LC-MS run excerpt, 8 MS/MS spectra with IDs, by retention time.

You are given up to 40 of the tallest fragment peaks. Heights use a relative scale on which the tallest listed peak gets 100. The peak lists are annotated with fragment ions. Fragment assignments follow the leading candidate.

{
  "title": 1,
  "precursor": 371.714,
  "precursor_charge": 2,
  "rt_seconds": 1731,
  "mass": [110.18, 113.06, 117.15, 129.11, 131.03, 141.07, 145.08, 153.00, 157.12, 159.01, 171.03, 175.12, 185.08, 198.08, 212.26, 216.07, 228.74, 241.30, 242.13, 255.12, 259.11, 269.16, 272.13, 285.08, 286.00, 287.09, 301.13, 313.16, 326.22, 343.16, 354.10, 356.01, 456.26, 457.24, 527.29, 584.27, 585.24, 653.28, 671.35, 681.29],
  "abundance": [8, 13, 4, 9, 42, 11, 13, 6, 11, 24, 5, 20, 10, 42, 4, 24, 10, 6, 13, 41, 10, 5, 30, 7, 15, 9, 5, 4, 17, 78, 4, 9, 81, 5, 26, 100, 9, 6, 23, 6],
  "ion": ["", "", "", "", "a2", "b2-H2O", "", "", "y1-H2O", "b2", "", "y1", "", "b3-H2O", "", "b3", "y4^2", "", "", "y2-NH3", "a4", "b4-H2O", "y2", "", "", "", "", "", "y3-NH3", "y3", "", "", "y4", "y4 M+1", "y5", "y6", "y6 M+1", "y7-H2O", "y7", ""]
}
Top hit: ASGAIAPR
Confidence: near certain, 99%
Other contenders: n/a

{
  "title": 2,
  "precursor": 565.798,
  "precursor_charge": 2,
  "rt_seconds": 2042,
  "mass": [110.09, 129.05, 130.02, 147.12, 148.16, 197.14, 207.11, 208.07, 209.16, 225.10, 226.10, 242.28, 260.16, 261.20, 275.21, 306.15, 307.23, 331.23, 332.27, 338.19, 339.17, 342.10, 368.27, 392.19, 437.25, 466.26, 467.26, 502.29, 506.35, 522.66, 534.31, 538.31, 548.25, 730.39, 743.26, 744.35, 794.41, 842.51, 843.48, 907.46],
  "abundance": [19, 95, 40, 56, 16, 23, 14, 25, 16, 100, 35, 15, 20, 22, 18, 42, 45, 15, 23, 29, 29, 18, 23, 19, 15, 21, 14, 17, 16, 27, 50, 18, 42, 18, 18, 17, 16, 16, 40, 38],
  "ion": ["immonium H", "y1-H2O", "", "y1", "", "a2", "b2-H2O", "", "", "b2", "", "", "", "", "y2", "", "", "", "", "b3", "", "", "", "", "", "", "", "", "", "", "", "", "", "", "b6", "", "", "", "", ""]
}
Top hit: SHLM(+15.99)EELKK
Confidence: near certain, 99%
Other contenders: n/a

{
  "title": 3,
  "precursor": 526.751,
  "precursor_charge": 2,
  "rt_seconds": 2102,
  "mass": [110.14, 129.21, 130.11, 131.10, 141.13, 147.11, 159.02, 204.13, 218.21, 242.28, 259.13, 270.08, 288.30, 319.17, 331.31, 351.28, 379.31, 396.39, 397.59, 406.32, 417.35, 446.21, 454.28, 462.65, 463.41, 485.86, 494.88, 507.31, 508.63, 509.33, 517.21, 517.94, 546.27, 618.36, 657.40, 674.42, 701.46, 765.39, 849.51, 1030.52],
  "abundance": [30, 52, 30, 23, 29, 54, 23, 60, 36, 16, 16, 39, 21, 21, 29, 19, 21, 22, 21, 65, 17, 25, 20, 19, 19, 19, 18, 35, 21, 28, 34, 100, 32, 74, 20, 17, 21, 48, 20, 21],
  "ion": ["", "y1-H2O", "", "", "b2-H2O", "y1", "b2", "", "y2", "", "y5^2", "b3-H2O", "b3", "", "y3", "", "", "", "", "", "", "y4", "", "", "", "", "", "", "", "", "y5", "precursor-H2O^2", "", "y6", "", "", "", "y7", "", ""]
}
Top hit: GTEM(+15.99)TADIAK
Confidence: near certain, 99%
Other contenders: n/a

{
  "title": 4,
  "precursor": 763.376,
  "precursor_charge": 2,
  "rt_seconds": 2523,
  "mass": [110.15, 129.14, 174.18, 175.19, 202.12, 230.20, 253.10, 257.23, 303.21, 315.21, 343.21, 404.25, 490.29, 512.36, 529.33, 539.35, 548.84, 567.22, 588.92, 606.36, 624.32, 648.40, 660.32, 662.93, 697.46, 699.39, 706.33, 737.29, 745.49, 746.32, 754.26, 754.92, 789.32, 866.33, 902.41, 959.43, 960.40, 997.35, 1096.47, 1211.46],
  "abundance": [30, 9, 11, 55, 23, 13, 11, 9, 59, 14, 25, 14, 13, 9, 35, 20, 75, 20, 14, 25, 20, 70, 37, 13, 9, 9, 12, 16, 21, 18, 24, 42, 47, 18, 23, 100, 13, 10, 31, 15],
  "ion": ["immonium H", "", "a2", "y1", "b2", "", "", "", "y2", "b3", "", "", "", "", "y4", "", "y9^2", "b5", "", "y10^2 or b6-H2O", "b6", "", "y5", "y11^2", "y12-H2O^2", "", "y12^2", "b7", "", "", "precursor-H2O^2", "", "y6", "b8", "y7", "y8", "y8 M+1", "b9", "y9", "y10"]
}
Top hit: NSLDHGIEMPEKR
Confidence: near certain, 99%
Other contenders: n/a

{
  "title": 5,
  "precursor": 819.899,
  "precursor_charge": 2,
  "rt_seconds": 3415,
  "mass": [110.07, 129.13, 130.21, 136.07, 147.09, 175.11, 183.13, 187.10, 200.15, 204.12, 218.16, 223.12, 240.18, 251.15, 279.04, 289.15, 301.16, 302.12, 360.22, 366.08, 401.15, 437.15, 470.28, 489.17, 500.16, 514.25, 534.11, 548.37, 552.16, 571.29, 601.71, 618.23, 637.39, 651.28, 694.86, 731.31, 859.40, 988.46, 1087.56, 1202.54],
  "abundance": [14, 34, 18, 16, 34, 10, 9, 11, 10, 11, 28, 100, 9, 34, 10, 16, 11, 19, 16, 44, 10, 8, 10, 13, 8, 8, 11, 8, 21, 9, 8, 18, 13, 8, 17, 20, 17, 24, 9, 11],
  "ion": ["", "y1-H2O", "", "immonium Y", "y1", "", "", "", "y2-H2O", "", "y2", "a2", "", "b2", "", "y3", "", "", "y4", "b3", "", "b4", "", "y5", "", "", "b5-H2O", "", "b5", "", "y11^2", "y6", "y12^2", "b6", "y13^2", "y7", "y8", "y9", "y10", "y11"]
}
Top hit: SYDADVEKLEEAAAK
Confidence: near certain, 99%
Other contenders: n/a

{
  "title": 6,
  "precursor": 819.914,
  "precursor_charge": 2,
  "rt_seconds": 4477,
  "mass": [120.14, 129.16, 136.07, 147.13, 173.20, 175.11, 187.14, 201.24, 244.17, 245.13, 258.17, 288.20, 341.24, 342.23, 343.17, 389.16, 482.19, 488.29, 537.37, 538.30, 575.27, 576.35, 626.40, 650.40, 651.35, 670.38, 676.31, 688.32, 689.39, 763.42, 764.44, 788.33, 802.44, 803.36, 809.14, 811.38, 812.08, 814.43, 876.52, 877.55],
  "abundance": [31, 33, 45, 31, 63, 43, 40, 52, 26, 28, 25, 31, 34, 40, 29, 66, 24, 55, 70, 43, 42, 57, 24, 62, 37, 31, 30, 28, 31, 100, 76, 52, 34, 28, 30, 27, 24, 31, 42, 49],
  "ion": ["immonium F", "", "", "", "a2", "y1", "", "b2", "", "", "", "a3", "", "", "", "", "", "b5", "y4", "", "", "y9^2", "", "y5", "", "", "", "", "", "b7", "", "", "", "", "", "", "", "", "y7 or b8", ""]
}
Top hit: SIDGDM(+15.99)QIIISQFR
Confidence: near certain, 99%
Other contenders: n/a

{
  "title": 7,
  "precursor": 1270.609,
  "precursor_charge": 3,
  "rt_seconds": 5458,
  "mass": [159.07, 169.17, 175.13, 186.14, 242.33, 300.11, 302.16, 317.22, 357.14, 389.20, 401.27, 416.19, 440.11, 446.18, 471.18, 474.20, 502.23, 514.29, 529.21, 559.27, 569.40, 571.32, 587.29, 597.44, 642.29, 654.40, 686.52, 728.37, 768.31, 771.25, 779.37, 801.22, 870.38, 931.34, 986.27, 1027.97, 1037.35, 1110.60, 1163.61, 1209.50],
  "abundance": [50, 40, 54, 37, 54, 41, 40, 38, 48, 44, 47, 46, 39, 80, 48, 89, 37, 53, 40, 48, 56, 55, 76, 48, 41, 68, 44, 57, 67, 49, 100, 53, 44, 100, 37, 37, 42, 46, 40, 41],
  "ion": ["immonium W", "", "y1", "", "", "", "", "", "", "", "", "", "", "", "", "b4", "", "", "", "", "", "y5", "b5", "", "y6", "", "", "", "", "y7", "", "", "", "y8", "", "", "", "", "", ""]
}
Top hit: TADWIVDLGPEGGSGGGEILVAGTPETVAEC(+57.02)EASHTAR
Confidence: very likely, 90%
Other contenders: n/a

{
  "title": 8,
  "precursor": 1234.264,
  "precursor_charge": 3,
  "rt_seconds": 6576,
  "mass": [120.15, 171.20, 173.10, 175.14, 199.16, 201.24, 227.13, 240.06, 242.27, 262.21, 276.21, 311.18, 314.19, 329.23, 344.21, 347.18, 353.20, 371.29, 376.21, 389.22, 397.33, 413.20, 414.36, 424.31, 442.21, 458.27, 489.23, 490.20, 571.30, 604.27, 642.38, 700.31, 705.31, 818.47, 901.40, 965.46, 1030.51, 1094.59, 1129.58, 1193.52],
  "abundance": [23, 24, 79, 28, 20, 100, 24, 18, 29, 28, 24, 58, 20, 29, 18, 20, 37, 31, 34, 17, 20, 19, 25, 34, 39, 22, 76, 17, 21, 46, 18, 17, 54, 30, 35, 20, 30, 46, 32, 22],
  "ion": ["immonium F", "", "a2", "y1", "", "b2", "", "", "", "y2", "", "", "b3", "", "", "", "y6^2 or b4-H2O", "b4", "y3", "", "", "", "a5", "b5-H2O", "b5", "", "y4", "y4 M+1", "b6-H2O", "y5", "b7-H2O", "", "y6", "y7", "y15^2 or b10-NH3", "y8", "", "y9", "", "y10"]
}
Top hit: SLIGAFAGSNPAAFHAQDGSGYQFLVEM(+15.99)LTDLNSR
Confidence: very likely, 90%
Other contenders: n/a

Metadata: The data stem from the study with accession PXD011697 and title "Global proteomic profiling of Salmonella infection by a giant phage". The origin of the sample is Salmonella phage SPN3US. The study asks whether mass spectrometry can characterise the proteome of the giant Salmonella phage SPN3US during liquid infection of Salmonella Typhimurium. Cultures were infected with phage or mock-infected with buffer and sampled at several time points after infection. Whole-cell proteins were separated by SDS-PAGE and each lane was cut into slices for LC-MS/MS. The sample: material: cells; medium: M9CA medium with glucose. enzyme=trypsin. Recorded on Orbitrap Fusion Lumos. MS2 resolution: low (0.5 m/z tolerance).